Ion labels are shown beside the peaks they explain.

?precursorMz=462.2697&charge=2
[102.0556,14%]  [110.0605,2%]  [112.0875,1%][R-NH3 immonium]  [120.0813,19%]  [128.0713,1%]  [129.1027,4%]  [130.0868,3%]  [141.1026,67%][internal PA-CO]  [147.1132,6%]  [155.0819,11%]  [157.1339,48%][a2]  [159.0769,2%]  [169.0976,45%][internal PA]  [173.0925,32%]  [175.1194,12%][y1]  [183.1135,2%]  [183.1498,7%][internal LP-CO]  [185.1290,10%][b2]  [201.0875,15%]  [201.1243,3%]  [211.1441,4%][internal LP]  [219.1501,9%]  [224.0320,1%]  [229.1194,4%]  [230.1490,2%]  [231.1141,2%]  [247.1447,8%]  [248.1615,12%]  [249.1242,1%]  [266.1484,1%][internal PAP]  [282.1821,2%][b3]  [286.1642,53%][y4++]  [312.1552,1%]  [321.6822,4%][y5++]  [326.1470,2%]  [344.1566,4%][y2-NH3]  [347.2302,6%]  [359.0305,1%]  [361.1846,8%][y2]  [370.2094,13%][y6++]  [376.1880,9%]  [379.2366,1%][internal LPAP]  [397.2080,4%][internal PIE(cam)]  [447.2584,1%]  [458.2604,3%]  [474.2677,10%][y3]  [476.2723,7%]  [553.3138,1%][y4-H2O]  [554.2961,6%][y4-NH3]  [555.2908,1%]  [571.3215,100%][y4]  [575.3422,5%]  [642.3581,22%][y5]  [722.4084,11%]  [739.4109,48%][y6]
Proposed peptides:
* ALPAPIE(cam)R	0.90
Mods: carbamidomethylation on E7
Chemical formula: C41H70N12O12
Mass error: +1.3 ppm
Intensity explained: 70%
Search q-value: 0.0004
Residues whose order the peaks leave open: A1-L2

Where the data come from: enzyme=trypsin. Precursors were fragmented using HCD; instrument: Q Exactive HF.